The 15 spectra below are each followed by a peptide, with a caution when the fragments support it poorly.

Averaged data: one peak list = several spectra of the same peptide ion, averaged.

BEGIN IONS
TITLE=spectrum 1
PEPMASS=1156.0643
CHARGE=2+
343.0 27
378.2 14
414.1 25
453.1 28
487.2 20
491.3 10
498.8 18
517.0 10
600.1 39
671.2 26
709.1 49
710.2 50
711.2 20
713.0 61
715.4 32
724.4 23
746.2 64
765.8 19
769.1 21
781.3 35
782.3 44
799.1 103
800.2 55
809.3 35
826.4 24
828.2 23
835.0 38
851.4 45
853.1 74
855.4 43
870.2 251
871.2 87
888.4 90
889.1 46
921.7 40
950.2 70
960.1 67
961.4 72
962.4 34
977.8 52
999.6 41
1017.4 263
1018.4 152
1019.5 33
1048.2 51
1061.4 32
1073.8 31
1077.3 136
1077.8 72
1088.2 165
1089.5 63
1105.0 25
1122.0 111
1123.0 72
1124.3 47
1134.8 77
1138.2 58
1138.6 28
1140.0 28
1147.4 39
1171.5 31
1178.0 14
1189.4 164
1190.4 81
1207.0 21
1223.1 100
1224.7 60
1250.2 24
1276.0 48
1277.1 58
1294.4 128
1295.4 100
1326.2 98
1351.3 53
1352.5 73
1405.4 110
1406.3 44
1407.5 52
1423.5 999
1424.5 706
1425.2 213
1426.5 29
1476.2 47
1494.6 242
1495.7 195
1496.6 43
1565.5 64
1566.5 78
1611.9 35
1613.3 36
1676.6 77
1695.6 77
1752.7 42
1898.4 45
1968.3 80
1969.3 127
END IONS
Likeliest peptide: TGPTGGFQAAPHTAGPYSQAAPAR (high)
Modified residues: none
Assigned peaks: 1423.5 -> y14; 1424.5 -> y14 iso1; 1017.4 -> y10; 870.2 -> b10-18; 1494.6 -> y15; 1495.7 -> y15 iso1; 1088.2 -> y11; 1189.4 -> y12; 1018.4 -> y10 iso1; 1077.3 -> y22(2+); 1294.4 -> b14; 1405.4 -> y14-18; 799.1 -> b9-18; 1295.4 -> b14 iso1; 1223.1 -> b13; 1326.2 -> y13; 888.4 -> b10; 1190.4 -> y12 iso1; 1566.5 -> y16 iso1; 1676.6 -> y17-17; 1565.5 -> y16; 746.2 -> b8; 1351.3 -> b15; 977.8 -> y20(2+); 1406.3 -> y14-18 iso1; 600.1 -> b7-18; 1171.5 -> y12-18; 453.1 -> b6-18; 343.0 -> y3

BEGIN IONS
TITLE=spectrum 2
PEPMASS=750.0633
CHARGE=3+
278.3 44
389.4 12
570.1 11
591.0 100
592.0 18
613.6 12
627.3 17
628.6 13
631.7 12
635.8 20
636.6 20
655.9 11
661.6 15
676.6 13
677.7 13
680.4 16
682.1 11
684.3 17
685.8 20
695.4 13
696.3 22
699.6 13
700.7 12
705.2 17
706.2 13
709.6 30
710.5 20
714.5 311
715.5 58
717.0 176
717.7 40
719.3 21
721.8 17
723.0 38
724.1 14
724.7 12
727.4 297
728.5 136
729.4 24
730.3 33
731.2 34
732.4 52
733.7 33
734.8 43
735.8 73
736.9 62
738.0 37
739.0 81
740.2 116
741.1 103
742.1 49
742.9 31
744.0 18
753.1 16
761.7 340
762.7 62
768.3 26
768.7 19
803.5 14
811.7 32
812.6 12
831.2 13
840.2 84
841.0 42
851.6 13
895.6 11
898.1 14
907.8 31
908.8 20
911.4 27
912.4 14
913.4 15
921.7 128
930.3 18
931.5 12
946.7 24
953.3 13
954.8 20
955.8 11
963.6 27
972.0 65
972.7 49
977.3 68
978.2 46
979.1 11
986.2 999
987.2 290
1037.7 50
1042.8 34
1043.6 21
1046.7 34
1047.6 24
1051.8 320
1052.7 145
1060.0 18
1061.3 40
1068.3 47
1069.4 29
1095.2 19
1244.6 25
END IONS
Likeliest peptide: RTVPTGDLALRPGTVSGYEMK (high)
Modified residues: none
Assigned peaks: 986.2 -> b19(2+); 761.7 -> y14(2+); 1051.8 -> b20(2+); 714.5 -> y6; 727.4 -> b7; 728.5 -> b7 iso1; 921.7 -> b18(2+); 591.0 -> b11(2+); 840.2 -> b17(2+); 715.5 -> y6 iso1; 1046.7 -> y20(2+); 811.7 -> b16(2+); 911.4 -> b9; 946.7 -> y18(2+); 912.4 -> b9 iso1

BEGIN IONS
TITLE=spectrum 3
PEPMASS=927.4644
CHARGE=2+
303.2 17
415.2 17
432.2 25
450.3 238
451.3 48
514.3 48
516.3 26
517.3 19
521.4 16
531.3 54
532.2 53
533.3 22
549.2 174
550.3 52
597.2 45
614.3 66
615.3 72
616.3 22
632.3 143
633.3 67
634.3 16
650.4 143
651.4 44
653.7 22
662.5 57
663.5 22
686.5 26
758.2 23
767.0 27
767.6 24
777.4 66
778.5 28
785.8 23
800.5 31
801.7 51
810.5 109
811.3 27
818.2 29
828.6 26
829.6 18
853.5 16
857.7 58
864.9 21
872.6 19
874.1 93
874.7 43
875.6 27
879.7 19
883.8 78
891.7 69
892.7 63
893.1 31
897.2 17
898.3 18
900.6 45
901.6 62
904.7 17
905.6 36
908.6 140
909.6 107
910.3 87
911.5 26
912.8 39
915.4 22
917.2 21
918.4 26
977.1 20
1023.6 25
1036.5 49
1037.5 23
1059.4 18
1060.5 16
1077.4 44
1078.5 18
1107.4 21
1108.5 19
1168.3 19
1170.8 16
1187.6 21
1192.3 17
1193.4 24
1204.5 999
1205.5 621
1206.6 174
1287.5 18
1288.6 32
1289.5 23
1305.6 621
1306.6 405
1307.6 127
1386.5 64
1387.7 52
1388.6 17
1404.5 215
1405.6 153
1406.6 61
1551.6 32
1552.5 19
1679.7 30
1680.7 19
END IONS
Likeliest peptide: SFSQVTPAQMDLVFQR (high)
Modified residues: none
Assigned peaks: 1204.5 -> y10; 1205.5 -> y10 iso1; 1305.6 -> y11; 1306.6 -> y11 iso1; 450.3 -> y3 or b4; 1404.5 -> b13 or y12; 549.2 -> b5 or y4; 632.3 -> b6-18; 650.4 -> b6; 908.6 -> y7; 810.5 -> y14(2+); 777.4 -> y6; 662.5 -> y5; 1036.5 -> y8; 651.4 -> b6 iso1; 1077.4 -> b10; 1551.6 -> b14; 800.5 -> b8-18; 1679.7 -> b15; 818.2 -> b8; 778.5 -> y6 iso1; 767.0 -> y13(2+); 1037.5 -> y8 iso1; 663.5 -> y5 iso1; 1107.4 -> y9; 1187.6 -> y10-17; 1552.5 -> b14 iso1; 1680.7 -> b15 iso1; 1078.5 -> b10 iso1

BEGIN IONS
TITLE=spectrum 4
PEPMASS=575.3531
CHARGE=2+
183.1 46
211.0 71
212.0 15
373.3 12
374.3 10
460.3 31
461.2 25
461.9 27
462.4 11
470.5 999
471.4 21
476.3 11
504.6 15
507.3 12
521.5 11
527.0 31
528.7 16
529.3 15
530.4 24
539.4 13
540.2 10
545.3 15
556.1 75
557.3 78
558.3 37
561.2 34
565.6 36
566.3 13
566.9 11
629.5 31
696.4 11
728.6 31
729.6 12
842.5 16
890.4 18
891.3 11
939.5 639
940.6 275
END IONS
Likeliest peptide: PLPNVNAAILK (high)
Modified residues: none
Assigned peaks: 470.5 -> y9(2+); 939.5 -> y9; 940.6 -> y9 iso1; 211.0 -> b2; 183.1 -> a2; 629.5 -> y6; 527.0 -> y10(2+); 728.6 -> y7; 729.6 -> y7 iso1

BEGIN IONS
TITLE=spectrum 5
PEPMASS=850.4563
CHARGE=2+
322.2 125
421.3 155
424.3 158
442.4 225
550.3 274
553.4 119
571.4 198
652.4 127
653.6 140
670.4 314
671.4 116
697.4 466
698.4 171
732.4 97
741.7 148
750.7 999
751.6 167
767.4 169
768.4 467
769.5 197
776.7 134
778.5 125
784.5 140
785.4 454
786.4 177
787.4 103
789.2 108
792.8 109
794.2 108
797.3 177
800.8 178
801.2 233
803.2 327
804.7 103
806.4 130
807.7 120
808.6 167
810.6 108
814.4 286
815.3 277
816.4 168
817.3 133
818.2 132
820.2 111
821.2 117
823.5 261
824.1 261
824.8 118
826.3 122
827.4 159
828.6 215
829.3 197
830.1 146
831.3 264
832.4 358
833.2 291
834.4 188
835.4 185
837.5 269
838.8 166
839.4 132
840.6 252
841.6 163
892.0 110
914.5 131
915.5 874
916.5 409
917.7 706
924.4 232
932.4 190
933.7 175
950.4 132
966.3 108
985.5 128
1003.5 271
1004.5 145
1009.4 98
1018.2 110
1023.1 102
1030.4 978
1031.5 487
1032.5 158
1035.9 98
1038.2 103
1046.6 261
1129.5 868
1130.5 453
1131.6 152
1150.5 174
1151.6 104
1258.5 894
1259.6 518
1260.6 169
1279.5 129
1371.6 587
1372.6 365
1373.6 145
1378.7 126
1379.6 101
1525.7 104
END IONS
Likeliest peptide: VTKLEVDFAFEVFR (high)
Modified residues: none
Assigned peaks: 750.7 -> y12(2+); 1030.4 -> y8; 1258.5 -> y10; 915.5 -> y7; 1129.5 -> y9; 1371.6 -> y11; 1259.6 -> y10 iso1; 1031.5 -> y8 iso1; 768.4 -> y6; 697.4 -> y5; 785.4 -> b7; 1130.5 -> y9 iso1; 916.5 -> y7 iso1; 1372.6 -> y11 iso1; 670.4 -> b6; 550.3 -> y4; 1003.5 -> b9; 442.4 -> b4; 571.4 -> b5; 769.5 -> y6 iso1; 932.4 -> b8; 786.4 -> b7 iso1; 1150.5 -> b10; 698.4 -> y5 iso1; 767.4 -> b7-18; 424.3 -> b4-18; 421.3 -> y3; 1004.5 -> b9 iso1; 914.5 -> b8-18; 985.5 -> b9-18; 652.4 -> b6-18; 1378.7 -> b12; 322.2 -> y2; 671.4 -> b6 iso1; 1525.7 -> b13; 1151.6 -> b10 iso1; 1379.6 -> b12 iso1

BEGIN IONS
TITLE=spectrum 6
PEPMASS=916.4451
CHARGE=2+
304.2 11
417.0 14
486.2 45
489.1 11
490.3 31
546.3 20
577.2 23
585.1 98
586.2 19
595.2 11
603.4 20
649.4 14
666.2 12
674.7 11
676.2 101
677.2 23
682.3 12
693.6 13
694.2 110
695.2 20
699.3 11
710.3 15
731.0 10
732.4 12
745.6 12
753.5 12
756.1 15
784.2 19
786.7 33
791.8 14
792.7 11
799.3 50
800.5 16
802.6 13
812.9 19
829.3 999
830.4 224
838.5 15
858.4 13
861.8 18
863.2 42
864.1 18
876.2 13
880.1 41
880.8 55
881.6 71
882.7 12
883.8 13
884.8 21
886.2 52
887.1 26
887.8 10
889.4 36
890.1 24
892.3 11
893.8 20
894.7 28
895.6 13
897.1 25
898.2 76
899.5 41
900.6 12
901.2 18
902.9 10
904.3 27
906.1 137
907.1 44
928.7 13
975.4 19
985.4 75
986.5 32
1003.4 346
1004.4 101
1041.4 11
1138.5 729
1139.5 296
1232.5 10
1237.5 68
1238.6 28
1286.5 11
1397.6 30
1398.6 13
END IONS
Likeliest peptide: SYALC(cam)VPLVPGEGC(cam)GPR (high)
Modified residues: carbamidomethylation on C5 and carbamidomethylation on C14
Assigned peaks: 829.3 -> y8; 1138.5 -> y11; 1003.4 -> b9; 830.4 -> y8 iso1; 694.2 -> b6; 676.2 -> b6-18; 1004.4 -> b9 iso1; 985.4 -> b9-18; 1237.5 -> y12; 886.2 -> b8-18; 986.5 -> b9-18 iso1; 1397.6 -> y13; 1238.6 -> y12 iso1; 904.3 -> b8; 887.1 -> b8-18 iso1; 577.2 -> b5-18; 695.2 -> b6 iso1; 1398.6 -> y13 iso1

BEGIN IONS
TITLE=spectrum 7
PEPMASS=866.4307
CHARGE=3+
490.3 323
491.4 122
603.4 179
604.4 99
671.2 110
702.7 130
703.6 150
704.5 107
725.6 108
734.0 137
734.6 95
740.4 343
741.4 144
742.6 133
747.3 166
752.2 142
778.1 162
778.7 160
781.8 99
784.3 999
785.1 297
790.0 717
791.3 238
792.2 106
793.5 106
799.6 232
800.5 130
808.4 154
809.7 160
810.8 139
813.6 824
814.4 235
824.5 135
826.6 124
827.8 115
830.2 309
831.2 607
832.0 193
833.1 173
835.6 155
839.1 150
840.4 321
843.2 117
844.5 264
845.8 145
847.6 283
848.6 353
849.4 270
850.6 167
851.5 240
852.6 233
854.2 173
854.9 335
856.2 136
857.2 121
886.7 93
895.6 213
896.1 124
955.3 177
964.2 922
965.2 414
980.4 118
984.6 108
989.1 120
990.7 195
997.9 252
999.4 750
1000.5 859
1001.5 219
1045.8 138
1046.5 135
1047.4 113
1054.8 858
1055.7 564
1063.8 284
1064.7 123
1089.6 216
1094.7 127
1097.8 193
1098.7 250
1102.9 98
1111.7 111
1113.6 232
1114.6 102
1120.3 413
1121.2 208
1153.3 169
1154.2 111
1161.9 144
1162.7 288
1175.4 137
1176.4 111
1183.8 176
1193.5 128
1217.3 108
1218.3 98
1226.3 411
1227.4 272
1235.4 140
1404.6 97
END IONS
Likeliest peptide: TEQLQAHATNVGSFLMEHLSQQK (high)
Modified residues: none
Assigned peaks: 964.2 -> y17(2+); 1000.5 -> y8; 1054.8 -> b19(2+); 999.4 -> y18(2+); 790.0 -> y21(3+); 1120.3 -> y20(2+); 1226.3 -> b22(2+); 740.4 -> y6; 490.3 -> y4; 1063.8 -> y19(2+); 997.9 -> b18(2+); 799.6 -> b15(2+); 1113.6 -> y9; 1001.5 -> y8 iso1; 895.6 -> y16(2+); 603.4 -> y5; 809.7 -> y14(2+); 808.4 -> b7; 741.4 -> y6 iso1; 1193.5 -> b11; 491.4 -> y4 iso1; 980.4 -> b9; 671.2 -> b6; 1114.6 -> y9 iso1; 1404.6 -> y12

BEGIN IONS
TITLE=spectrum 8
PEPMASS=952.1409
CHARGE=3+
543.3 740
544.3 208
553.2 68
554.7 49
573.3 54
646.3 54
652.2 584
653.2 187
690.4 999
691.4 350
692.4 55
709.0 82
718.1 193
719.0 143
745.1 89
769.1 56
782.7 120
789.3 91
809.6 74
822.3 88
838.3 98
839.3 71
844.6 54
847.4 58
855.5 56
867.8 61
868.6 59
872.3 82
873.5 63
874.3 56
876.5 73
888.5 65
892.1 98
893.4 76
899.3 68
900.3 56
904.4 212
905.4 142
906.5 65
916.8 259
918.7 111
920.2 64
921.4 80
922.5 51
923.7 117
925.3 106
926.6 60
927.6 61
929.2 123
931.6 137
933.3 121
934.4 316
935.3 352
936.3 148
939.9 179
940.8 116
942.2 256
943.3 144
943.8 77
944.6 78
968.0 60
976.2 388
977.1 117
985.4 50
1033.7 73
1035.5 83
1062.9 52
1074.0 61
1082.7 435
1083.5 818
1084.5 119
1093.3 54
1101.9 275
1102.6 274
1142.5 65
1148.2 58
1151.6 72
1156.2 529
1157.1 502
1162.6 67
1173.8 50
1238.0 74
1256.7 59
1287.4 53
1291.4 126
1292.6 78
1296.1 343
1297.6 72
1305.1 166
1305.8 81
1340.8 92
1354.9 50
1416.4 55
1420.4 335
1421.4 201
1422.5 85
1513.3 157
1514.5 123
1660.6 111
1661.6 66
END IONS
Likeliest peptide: WPGVIVPGQEVEEPTSNMDVFPTVAR (fairly high)
Modified residues: none
Assigned peaks: 690.4 -> y6; 1083.5 -> b20(2+); 543.3 -> y5; 652.2 -> b6; 1156.2 -> b21(2+); 976.2 -> b18(2+); 691.4 -> y6 iso1; 1296.1 -> b24-18(2+); 1420.4 -> b13; 934.4 -> b9; 1101.9 -> y20(2+); 904.4 -> y8; 544.3 -> y5 iso1; 1421.4 -> b13 iso1; 718.1 -> y13(2+); 653.2 -> b6 iso1; 1305.1 -> b24(2+); 905.4 -> y8 iso1; 1291.4 -> b12; 782.7 -> y14(2+); 1340.8 -> b25(2+); 789.3 -> y7; 1035.5 -> y9; 709.0 -> y13-18(2+); 1292.6 -> b12 iso1; 1151.6 -> y21(2+); 553.2 -> b5; 1162.6 -> b11

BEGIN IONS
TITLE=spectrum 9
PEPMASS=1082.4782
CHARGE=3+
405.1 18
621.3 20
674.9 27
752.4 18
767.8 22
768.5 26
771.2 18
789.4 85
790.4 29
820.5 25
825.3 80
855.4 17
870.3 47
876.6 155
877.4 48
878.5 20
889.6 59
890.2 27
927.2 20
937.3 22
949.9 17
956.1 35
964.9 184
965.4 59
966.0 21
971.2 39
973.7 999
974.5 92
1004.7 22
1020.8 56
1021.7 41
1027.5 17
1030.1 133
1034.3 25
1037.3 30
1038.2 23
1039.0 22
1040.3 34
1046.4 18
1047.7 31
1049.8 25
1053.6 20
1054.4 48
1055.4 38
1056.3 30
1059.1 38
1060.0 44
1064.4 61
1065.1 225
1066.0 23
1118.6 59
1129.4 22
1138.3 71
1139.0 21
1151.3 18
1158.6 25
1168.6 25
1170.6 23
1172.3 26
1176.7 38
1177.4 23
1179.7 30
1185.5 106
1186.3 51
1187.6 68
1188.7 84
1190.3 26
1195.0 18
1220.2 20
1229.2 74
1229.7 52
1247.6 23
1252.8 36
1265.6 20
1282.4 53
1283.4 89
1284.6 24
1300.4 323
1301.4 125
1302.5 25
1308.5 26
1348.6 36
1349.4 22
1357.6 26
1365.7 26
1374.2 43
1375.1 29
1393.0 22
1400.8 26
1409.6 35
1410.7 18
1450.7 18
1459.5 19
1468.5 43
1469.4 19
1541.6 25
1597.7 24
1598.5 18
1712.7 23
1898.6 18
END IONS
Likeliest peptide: QAEVADQQTTDLPAENGETENQSPASEEEK (high)
Modified residues: none
Assigned peaks: 973.7 -> y18(2+); 964.9 -> y18-17(2+) or y18-18(2+); 1030.1 -> y19(2+); 1185.5 -> b22(2+); 789.4 -> y7; 1188.7 -> y22(2+); 825.3 -> y15(2+); 1229.2 -> b23(2+); 1138.3 -> y21(2+); 1187.6 -> b11; 889.6 -> y16(2+); 1118.6 -> y10; 1374.2 -> y25(2+); 1252.8 -> y23(2+); 1348.6 -> y12; 1409.6 -> y26(2+); 674.9 -> y12(2+); 1170.6 -> b11-17; 1247.6 -> y11; 1349.4 -> y12 iso1; 621.3 -> y5

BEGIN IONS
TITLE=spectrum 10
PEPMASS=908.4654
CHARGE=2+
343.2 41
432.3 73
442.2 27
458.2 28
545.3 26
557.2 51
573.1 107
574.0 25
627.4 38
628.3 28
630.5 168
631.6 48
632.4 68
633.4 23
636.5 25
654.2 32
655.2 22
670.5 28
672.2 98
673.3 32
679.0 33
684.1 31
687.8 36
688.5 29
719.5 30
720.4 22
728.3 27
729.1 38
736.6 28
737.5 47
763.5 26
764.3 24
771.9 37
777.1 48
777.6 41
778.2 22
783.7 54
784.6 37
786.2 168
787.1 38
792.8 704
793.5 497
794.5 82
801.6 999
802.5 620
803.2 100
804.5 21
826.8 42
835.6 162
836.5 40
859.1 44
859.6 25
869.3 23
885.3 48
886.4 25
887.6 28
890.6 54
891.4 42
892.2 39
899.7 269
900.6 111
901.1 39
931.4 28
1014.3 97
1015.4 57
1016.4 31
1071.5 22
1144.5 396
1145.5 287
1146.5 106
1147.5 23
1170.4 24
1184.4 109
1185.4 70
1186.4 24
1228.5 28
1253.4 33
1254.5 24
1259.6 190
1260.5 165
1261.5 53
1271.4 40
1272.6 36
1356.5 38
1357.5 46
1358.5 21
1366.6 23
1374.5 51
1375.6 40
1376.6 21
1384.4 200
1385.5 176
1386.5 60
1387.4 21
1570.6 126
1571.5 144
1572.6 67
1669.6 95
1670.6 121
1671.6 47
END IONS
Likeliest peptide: VDQVDDGREGLSLWVK (high)
Modified residues: none
Assigned peaks: 801.6 -> y14(2+); 1144.5 -> y10; 1145.5 -> y10 iso1; 1384.4 -> b13; 1259.6 -> y11; 1385.5 -> b13 iso1; 630.5 -> y11(2+); 1260.5 -> y11 iso1; 835.6 -> b15(2+); 1571.5 -> b14 iso1; 1570.6 -> b14; 1670.6 -> b15 iso1; 1184.4 -> b11; 573.1 -> y10(2+); 672.2 -> b6; 1014.3 -> b9; 1669.6 -> b15; 432.3 -> y3; 1185.4 -> b11 iso1; 632.4 -> y5; 1015.4 -> b9 iso1; 557.2 -> b5; 1374.5 -> y12; 885.3 -> b8; 1357.5 -> y12-17; 343.2 -> b3; 1271.4 -> b12; 1375.6 -> y12 iso1; 729.1 -> b7; 1272.6 -> b12 iso1; 1253.4 -> b12-18; 673.3 -> b6 iso1; 654.2 -> b6-18; 931.4 -> y8; 442.2 -> b4; 545.3 -> y4; 886.4 -> b8 iso1; 1366.6 -> b13-18; 633.4 -> y5 iso1; 1071.5 -> b10; 1358.5 -> y12-17 iso1

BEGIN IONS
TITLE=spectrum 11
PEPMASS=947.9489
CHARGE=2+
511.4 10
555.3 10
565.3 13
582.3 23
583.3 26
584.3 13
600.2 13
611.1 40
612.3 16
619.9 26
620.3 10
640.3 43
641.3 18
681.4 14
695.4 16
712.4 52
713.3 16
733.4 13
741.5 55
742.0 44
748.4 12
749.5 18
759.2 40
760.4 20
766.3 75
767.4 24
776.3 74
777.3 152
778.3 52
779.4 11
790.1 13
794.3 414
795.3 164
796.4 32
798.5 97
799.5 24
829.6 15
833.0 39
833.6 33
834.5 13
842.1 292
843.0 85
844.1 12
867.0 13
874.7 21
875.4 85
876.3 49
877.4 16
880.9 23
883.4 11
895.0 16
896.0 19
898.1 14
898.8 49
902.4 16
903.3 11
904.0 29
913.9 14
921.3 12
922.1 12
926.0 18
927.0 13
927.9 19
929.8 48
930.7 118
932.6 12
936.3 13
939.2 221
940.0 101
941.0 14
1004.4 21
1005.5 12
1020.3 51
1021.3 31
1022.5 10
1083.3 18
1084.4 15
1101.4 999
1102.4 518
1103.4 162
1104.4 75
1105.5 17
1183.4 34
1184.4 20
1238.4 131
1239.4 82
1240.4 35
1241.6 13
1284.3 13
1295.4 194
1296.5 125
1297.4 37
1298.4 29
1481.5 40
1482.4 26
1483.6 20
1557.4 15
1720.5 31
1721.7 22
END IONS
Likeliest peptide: VLSNWGHPEYTC(cam)LYR (high)
Modified residues: carbamidomethylation on C12
Assigned peaks: 1101.4 -> y8; 1102.4 -> y8 iso1; 794.3 -> b7; 842.1 -> y13(2+); 939.2 -> precursor-18(2+); 1295.4 -> y10; 795.3 -> b7 iso1; 777.3 -> b7-17; 1238.4 -> y9; 1296.5 -> y10 iso1; 798.5 -> y12(2+); 875.4 -> y6; 1239.4 -> y9 iso1; 766.3 -> a7; 776.3 -> b7-18; 741.5 -> y11(2+); 712.4 -> y5; 778.3 -> b7-17 iso1; 1020.3 -> b9; 876.3 -> y6 iso1; 640.3 -> b6-17; 1481.5 -> y11; 611.1 -> y4; 1183.4 -> b10; 1021.3 -> b9 iso1; 1720.5 -> b14; 583.3 -> b5-17; 619.9 -> y9(2+); 1482.4 -> y11 iso1; 582.3 -> b5-18; 1721.7 -> b14 iso1; 1004.4 -> y7; 1184.4 -> b10 iso1; 641.3 -> b6-17 iso1; 713.3 -> y5 iso1; 584.3 -> b5-17 iso1; 1005.5 -> y7 iso1

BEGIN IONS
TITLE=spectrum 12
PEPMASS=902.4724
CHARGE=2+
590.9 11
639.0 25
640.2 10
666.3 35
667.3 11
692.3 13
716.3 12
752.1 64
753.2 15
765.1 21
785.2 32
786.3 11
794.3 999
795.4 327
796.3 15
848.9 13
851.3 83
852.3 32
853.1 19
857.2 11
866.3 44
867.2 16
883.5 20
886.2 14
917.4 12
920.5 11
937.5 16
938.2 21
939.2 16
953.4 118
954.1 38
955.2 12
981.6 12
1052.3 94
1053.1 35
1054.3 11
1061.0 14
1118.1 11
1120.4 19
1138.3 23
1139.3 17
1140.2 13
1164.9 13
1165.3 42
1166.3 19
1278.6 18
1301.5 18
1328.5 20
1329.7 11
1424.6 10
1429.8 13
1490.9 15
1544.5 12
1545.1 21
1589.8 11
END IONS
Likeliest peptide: TDPPDLLVSTVYQDIK (high)
Modified residues: none
Assigned peaks: 794.3 -> y14(2+); 953.4 -> y8; 1052.3 -> y9; 851.3 -> b8; 752.1 -> b7; 866.3 -> y7; 1165.3 -> y10; 666.3 -> y5; 785.2 -> y14-18(2+); 852.3 -> b8 iso1; 639.0 -> b6; 1138.3 -> b11; 765.1 -> y6; 938.2 -> b9; 1166.3 -> y10 iso1; 1139.3 -> b11 iso1; 867.2 -> y7 iso1; 939.2 -> b9 iso1; 753.2 -> b7 iso1; 667.3 -> y5 iso1

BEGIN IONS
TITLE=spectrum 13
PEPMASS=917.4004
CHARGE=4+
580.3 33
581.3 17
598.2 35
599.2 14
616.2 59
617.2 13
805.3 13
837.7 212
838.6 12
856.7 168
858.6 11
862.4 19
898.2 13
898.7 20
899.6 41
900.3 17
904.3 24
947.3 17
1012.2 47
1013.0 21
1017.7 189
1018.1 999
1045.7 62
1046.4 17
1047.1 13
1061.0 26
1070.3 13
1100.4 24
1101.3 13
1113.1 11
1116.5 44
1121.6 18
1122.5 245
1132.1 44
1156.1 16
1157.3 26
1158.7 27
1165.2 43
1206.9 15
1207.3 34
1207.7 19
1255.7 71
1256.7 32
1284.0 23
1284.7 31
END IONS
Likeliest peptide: NSTPSEPDSGQGPPPEEEEGEEEAAKEEAEAQGVR (fairly high)
Modified residues: none
Assigned peaks: 1018.1 -> y29(3+); 1122.5 -> y32(3+); 837.7 -> y23(3+); 856.7 -> y24(3+); 1255.7 -> y23(2+); 1045.7 -> y19(2+); 616.2 -> b6; 1116.5 -> y10; 598.2 -> b6-18; 1207.3 -> y22(2+); 1158.7 -> y21(2+); 1157.3 -> b12; 1100.4 -> b11; 1284.0 -> y24(2+); 599.2 -> b6-18 iso1; 1101.3 -> b11 iso1; 617.2 -> b6 iso1

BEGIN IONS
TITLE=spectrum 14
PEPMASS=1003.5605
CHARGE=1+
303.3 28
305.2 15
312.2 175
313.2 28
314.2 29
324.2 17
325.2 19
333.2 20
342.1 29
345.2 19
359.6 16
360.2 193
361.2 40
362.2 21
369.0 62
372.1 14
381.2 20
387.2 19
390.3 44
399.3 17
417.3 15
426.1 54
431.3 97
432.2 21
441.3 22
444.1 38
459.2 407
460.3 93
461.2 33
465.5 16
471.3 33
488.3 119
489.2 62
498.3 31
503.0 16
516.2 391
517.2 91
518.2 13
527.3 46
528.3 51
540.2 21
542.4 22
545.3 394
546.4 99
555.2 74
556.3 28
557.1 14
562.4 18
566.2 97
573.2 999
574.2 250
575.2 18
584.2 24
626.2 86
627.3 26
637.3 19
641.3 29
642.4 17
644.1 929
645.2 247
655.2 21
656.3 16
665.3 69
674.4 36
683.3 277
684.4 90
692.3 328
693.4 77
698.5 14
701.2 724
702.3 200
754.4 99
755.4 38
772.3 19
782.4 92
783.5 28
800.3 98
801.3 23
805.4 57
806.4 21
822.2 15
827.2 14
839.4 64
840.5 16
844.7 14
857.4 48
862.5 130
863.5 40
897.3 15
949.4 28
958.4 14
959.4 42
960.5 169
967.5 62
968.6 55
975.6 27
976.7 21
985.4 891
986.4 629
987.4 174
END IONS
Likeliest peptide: VVM(ox)LGAGGVGK (medium); else VVLM(ox)GAGGVGK (very low); else VVM(ox)LGGAGVGK (very low)
The order of two neighbouring residues is in doubt.
Assigned peaks (top candidate): 644.1 -> b7; 985.4 -> precursor-18; 701.2 -> b8; 459.2 -> b4; 545.3 -> y7; 516.2 -> b5; 683.3 -> b8-18; 645.2 -> b7 iso1; 702.3 -> b8 iso1; 360.2 -> y4; 488.3 -> y6 or a5; 546.4 -> y7 iso1; 800.3 -> b9; 460.3 -> b4 iso1; 782.4 -> b9-18; 517.2 -> b5 iso1; 684.4 -> b8-18 iso1; 626.2 -> b7-18; 361.2 -> y4 iso1; 783.5 -> b9-18 iso1; 627.3 -> b7-18 iso1; 801.3 -> b9 iso1

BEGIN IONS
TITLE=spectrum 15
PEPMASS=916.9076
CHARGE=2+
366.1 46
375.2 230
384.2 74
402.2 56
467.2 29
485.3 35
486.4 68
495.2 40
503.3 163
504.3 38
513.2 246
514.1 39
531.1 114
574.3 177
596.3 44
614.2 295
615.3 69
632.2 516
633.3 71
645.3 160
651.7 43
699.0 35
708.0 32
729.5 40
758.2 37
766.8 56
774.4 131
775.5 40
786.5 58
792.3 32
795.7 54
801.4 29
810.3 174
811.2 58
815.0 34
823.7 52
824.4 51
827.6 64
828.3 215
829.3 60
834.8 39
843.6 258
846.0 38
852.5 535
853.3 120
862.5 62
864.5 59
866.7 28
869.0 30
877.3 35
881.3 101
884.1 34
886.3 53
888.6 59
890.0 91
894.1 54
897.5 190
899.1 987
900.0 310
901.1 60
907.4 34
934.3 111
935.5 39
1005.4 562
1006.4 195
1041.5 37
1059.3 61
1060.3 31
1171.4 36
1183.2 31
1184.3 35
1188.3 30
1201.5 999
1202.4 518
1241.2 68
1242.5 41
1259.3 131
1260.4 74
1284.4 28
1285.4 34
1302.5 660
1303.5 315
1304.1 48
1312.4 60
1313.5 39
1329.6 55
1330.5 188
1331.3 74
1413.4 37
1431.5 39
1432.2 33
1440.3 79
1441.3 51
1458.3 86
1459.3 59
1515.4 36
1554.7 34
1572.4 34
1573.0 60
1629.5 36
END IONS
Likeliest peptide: (ac)-SGGGTETPVAC(cam)EAAQGGGGK (high)
Modified residues: acetylation on the N-terminus and carbamidomethylation on C11
Assigned peaks: 1201.5 -> y13; 899.1 -> b10; 1302.5 -> y14; 1005.4 -> y11; 852.5 -> y19(2+); 1202.4 -> y13 iso1; 632.2 -> b7; 1303.5 -> y14 iso1; 900.0 -> b10 iso1; 614.2 -> b7-18; 843.6 -> y19-18(2+); 513.2 -> b6-18; 375.2 -> y5; 828.3 -> b9; 1006.4 -> y11 iso1; 1330.5 -> b14; 574.3 -> y7; 810.3 -> b9-18; 645.3 -> y8; 774.4 -> y9; 1259.3 -> b13; 531.1 -> b6; 934.3 -> y10; 881.3 -> b10-18; 384.2 -> b5-18; 1260.4 -> b13 iso1; 1331.3 -> b14 iso1; 633.3 -> b7 iso1; 615.3 -> b7-18 iso1; 1059.3 -> b11; 829.3 -> b9 iso1; 1312.4 -> b14-18; 811.2 -> b9-18 iso1; 402.2 -> b5; 775.5 -> y9 iso1; 1431.5 -> y15; 514.1 -> b6-18 iso1; 1313.5 -> b14-18 iso1; 1041.5 -> b11-18; 1554.7 -> b17-18; 1060.3 -> b11 iso1; 1188.3 -> b12

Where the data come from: The sample is from Rattus norvegicus. The data were collected using CID fragmentation. Fragment m/z values are accurate only to about 0.5.